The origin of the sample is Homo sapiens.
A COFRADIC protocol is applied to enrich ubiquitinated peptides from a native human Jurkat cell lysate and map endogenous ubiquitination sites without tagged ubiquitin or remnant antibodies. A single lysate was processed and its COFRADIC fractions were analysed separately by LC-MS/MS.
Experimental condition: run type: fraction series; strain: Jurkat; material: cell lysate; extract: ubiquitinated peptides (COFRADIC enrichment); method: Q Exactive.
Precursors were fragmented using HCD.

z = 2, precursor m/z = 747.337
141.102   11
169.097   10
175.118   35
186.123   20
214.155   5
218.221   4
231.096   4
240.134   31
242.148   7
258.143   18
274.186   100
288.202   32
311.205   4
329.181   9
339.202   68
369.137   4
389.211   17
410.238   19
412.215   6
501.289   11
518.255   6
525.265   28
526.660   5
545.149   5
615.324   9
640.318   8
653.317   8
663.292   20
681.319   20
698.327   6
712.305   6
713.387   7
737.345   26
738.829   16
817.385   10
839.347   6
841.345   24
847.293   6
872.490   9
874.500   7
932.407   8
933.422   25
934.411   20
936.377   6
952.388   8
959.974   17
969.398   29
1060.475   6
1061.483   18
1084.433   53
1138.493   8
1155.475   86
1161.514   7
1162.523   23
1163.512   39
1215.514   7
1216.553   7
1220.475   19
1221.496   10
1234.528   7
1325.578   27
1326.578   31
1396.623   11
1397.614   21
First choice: [Acetyl]-PAKADQC[Carbamidomethyl]YEDVR - low or PAK[Acetyl]ADQC[Carbamidomethyl]YEDVR - low
Protein: Coronin-1A (CORO1A, P31146)
Neutral mass: 1492.659 Da
Ion assignments for the leading candidate:
175.118  y1
274.186  y2
311.205  a3
339.202  b3
389.211  y3
410.238  b4
518.255  y4
525.265  b5
653.317  b6
681.319  y5
738.829  prec-NH3++
841.345  y6
952.388  y7-NH3
969.398  y7
1084.433  y8
1155.475  y9
1220.475  b10